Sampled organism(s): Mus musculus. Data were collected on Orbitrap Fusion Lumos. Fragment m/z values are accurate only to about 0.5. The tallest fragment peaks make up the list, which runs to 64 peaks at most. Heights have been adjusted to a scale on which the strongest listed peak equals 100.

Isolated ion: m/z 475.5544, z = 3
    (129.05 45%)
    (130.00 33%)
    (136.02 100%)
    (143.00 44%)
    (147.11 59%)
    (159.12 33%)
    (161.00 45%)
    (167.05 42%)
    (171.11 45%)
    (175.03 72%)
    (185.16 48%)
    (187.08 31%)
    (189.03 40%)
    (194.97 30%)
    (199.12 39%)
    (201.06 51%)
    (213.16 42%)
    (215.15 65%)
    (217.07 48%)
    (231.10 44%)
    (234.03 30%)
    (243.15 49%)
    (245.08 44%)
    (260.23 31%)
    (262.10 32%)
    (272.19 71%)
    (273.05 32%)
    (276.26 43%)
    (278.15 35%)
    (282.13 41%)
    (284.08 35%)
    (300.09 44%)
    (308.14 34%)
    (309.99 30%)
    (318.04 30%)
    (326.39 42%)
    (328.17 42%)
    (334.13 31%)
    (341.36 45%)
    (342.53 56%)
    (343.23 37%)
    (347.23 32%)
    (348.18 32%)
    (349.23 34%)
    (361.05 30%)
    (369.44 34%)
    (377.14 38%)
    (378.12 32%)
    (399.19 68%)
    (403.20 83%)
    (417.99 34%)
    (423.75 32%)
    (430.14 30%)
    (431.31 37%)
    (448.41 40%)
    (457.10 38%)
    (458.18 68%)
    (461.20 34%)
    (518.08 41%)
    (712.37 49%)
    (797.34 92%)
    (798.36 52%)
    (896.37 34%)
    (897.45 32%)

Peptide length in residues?
The peptide is 12 residues long.

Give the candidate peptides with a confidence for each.
STELVLS(+79.97)PDMPR (firm)

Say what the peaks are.
161.00 is a(2)+, 175.03 is y(1)+, 189.03 is b(2)+, 272.19 is y(2)+, 318.04 is b(3)+, 403.20 is y(3)+, 431.31 is b(4)+, 448.41 is y(7)++, 518.08 is y(4)+

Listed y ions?
y1, y2, y3, y4 and y7.

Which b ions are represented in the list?
b2, b3 and b4.

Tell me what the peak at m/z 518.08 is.
Assignment for m/z 518.08: y(4)+, i.e. the last 4 residues (DMPR), charge 1+.